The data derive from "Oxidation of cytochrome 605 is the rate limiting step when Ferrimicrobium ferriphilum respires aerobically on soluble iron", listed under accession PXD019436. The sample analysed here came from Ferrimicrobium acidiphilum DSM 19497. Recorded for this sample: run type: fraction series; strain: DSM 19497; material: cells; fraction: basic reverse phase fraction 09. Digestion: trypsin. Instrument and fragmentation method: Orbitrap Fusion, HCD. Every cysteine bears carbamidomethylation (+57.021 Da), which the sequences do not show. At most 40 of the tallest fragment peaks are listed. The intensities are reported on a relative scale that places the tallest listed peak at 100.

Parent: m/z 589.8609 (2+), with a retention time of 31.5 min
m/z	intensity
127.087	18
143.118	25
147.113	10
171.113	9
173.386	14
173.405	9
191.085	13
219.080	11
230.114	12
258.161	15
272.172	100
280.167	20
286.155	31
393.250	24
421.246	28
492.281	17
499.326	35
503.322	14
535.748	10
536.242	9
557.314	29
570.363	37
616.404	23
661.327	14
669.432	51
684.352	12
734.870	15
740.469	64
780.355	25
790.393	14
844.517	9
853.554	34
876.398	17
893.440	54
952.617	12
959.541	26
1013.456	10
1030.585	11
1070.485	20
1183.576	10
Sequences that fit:
* EPVLAVAPALAK: 99%
Modifications: none
Molecular formula: C55H95N13O15
Precursor mass error: +0.2 ppm
Explained intensity: 32%
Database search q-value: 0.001
Protein: NADH-quinone oxidoreductase (nqo3, A0A0D8FYQ4)
Protein positions: 767-778
Organism: Ferrimicrobium acidiphilum
Precursor neutral mass: 1177.707 Da
Identified fragments: 147.113: y1, 421.246: b4-H2O, 492.281: b5-H2O, 499.326: y5, 570.363: y6, 669.432: y7, 740.469: y8, 853.554: y9, 952.617: y10